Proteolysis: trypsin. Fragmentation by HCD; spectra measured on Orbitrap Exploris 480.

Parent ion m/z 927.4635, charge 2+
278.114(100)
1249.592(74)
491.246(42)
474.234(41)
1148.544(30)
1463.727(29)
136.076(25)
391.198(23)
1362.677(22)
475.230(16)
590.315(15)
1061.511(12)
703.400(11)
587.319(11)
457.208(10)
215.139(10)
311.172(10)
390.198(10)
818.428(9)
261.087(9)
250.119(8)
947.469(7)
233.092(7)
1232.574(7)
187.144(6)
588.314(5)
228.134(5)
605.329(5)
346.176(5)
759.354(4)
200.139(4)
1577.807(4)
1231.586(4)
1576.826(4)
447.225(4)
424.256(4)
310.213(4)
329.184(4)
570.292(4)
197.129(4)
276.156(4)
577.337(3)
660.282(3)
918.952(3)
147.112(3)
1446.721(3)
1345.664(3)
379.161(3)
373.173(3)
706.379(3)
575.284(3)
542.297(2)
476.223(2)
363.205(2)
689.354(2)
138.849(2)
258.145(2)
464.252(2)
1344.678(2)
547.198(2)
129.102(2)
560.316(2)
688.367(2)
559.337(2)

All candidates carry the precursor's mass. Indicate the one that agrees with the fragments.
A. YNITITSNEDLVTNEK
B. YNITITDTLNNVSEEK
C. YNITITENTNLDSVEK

Result: A, YNITITSNEDLVTNEK. Tally of matched b and y ions: 18 for A, 11 for B and 11 for C.

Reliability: 0.99
Peak assignments:
y1	147.112
y2	276.156
y3	390.198
y4	491.246
y5	590.315
y6	703.400
y7	818.428
y8	947.469
y8++	474.234
y9	1061.511
y10	1148.544
y11	1249.592
y12	1362.677
y13	1463.727
b2	278.114
b3	391.198
b5	605.329
b6	706.379
y1-H2O	129.102
y2-H2O	258.145
y3-NH3	373.173
y11-H2O	1231.586
y11-NH3	1232.574
b2-NH3	261.087
b5-H2O	587.319
b6-H2O	688.367
b6-NH3	689.354
b12-H2O	1345.664
b13-H2O	1446.721
a2	250.119
a3	363.205
a5	577.337
prec-NH3++	918.952
int(IT-CO)	187.144
int(IT-H2O)	197.129
int(NI-CO)	200.139
int(IT)	215.139
int(NI)	228.134
int(NIT-H2O)	311.172
int(NIT)	329.184
imm Y	136.076